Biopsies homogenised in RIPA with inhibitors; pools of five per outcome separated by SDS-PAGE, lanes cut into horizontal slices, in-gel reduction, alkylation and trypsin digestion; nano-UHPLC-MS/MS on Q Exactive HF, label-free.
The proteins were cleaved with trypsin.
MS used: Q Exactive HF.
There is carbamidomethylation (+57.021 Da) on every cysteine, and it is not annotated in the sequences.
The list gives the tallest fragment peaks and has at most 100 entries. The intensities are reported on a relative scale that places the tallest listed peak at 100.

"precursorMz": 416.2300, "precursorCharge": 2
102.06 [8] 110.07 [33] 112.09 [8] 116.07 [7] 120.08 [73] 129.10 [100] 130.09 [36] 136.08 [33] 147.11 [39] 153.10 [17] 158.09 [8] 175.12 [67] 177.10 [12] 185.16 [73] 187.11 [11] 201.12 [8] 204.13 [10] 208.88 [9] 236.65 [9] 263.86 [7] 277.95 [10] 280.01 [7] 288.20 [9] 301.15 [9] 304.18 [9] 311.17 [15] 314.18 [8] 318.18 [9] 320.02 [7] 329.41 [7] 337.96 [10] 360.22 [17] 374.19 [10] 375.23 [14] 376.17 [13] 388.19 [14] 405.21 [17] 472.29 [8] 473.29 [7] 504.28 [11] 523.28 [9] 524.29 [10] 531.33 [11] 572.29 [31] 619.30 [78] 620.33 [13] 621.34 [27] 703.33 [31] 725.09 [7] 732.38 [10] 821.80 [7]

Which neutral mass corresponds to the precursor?
Taking the proton mass 1.00728 off the m/z and then multiplying by 2 gives 830.445 Da.

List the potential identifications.
VIDVSNGK [strong]

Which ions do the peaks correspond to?
129.10 -> y1-H2O | 130.09 -> y1-NH3 | 147.11 -> y1 | 185.16 -> a2 | 187.11 -> y2-NH3 | 204.13 -> y2 | 301.15 -> y3-NH3 | 318.18 -> y3 | 388.19 -> y4-NH3 | 405.21 -> y4 | 504.28 -> y5 | 619.30 -> y6 | 732.38 -> y7

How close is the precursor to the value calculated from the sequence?
That is an error of -5.2 ppm, since the calculated m/z is 416.2322.